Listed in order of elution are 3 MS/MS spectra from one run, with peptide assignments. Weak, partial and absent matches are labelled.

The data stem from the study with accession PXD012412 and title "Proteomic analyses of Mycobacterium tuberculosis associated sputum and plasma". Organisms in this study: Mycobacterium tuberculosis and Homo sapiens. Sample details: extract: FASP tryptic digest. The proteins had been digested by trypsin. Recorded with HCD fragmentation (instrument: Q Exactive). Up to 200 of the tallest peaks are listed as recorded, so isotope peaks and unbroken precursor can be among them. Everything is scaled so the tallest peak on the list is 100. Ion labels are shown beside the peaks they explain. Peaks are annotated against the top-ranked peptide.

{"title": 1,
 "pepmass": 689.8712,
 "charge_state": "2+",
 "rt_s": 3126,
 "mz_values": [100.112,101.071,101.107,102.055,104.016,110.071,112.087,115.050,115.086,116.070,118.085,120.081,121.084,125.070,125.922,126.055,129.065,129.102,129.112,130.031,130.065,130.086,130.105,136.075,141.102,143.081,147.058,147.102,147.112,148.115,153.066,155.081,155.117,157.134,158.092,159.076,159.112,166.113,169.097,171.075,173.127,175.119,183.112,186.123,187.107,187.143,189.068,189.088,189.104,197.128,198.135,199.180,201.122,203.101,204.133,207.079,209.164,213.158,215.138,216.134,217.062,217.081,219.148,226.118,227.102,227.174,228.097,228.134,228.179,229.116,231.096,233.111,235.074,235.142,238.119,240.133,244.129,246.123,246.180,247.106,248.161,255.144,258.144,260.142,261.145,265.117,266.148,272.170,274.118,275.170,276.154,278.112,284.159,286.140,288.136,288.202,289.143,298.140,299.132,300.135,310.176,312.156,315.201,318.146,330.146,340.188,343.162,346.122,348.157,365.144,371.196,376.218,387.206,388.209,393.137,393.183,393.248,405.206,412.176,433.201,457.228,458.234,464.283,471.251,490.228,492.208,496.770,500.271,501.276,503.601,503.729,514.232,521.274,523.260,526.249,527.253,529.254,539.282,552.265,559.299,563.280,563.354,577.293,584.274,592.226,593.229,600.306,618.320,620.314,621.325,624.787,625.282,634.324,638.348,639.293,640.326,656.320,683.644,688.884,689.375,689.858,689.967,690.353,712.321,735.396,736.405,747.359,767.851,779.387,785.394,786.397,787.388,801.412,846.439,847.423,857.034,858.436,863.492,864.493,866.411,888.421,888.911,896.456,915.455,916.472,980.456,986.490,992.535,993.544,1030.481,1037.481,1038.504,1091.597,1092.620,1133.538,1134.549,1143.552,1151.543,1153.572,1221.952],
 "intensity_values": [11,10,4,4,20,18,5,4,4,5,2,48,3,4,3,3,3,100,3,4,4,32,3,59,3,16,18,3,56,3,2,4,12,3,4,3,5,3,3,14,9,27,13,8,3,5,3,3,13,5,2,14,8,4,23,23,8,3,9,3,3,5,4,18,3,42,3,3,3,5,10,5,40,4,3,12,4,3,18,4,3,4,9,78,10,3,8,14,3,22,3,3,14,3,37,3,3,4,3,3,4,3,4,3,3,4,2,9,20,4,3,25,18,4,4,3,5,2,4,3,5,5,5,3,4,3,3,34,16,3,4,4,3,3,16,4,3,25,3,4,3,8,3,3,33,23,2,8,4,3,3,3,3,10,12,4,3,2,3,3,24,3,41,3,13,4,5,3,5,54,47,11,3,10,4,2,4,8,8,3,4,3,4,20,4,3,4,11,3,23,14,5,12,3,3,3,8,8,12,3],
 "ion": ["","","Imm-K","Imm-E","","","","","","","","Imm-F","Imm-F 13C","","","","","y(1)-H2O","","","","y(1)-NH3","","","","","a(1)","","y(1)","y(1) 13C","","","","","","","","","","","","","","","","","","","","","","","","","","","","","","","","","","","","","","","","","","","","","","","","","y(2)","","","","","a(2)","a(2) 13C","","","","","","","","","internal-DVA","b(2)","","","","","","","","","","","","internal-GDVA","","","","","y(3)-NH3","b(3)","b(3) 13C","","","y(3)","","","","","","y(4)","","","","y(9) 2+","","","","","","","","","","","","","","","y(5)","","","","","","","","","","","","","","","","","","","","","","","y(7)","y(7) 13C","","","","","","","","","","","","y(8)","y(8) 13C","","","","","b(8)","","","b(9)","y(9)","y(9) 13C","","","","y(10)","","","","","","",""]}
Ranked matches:
#1 C(pam)LVEKGDVAFVK	70%

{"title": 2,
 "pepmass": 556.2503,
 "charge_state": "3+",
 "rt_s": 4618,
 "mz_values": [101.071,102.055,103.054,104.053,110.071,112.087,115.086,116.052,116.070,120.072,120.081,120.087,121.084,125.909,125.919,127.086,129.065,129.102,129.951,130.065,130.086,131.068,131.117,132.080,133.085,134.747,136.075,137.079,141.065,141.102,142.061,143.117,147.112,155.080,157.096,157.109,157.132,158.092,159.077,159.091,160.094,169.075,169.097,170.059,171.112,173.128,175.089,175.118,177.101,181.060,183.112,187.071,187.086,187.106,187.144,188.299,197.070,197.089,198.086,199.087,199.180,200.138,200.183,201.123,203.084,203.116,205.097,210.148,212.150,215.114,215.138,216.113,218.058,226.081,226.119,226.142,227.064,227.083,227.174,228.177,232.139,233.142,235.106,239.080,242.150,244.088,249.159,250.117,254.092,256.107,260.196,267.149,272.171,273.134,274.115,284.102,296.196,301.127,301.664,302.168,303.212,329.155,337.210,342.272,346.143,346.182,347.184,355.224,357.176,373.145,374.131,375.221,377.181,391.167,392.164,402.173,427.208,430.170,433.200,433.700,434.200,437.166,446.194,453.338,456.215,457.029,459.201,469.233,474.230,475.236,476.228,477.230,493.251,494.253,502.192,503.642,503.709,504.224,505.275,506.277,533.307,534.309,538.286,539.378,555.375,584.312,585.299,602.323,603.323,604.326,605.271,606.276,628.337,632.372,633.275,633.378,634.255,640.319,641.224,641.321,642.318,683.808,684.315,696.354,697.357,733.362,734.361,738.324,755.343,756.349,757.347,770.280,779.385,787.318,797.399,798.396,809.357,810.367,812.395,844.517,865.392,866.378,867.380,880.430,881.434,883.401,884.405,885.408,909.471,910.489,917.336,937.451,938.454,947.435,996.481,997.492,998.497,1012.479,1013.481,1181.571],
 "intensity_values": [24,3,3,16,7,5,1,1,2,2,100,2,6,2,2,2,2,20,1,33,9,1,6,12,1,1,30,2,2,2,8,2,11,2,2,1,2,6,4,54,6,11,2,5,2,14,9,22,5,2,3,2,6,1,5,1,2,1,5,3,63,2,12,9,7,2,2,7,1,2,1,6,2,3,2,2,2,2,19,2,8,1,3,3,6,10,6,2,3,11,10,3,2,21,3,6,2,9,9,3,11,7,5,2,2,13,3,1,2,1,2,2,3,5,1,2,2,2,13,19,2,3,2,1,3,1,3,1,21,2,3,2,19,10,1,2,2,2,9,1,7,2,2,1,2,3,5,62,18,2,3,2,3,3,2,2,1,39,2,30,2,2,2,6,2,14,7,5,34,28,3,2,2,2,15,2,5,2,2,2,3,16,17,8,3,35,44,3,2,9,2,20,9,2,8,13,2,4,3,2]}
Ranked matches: unassigned

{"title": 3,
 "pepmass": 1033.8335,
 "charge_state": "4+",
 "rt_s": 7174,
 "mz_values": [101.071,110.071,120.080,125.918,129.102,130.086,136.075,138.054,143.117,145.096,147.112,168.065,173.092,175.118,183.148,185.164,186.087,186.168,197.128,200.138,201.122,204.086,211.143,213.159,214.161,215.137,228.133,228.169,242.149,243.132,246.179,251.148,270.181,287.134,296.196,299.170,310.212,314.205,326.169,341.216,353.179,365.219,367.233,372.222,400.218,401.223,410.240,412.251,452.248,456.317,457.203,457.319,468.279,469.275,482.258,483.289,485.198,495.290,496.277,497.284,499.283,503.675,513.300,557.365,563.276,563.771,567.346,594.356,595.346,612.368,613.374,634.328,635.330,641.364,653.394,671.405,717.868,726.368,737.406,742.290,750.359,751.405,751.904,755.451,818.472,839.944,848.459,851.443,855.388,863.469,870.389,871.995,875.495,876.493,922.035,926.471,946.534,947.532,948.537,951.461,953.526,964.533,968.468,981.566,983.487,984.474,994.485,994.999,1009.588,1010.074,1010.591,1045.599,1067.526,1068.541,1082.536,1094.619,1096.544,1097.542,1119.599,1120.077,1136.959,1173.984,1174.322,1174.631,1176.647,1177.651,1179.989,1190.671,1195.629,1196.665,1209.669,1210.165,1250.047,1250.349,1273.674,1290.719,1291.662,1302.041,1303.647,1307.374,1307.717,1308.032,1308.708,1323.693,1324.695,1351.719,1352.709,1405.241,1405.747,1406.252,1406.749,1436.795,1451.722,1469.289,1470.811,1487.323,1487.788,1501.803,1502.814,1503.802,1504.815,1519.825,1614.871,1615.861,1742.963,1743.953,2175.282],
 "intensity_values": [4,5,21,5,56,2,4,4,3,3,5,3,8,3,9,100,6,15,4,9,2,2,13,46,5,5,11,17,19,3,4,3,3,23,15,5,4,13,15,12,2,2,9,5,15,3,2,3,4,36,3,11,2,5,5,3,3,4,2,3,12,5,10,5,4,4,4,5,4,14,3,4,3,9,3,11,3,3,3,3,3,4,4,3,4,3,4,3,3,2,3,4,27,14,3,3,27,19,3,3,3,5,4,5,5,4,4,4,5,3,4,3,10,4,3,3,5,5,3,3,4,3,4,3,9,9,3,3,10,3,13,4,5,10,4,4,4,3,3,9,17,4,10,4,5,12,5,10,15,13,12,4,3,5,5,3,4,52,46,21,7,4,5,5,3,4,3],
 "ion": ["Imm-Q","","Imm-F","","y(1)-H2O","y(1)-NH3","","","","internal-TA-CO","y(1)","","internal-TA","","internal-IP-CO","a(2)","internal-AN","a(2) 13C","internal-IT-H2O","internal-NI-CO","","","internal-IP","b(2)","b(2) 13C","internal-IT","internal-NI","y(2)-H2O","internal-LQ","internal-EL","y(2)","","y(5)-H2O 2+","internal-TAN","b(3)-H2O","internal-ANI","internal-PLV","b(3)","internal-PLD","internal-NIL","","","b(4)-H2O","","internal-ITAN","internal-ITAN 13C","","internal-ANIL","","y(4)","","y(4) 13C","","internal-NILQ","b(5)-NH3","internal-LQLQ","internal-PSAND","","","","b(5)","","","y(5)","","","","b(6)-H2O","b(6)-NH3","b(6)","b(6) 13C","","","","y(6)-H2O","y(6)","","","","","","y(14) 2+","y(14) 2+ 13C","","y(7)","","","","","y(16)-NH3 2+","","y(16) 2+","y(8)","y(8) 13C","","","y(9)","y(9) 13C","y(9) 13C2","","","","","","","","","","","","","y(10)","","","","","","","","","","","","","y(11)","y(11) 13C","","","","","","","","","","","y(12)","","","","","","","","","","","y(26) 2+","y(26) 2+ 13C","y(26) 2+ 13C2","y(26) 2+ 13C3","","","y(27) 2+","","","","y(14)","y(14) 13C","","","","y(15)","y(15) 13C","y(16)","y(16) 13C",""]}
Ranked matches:
#1 VITANILQLQVKPSANDQELLVKIPLDMVAGFNTPLVK via the M+2 peak	80%
#2 VITANILQLQ(deam)VKPSANDQELLVKIPLDMVAGFNTPLVK via the M+1 peak	5%
#3 VITANILQ(deam)LQVKPSANDQELLVKIPLDMVAGFNTPLVK via the M+1 peak	5%
Deamidation and a 13C precursor both add about 1 Da.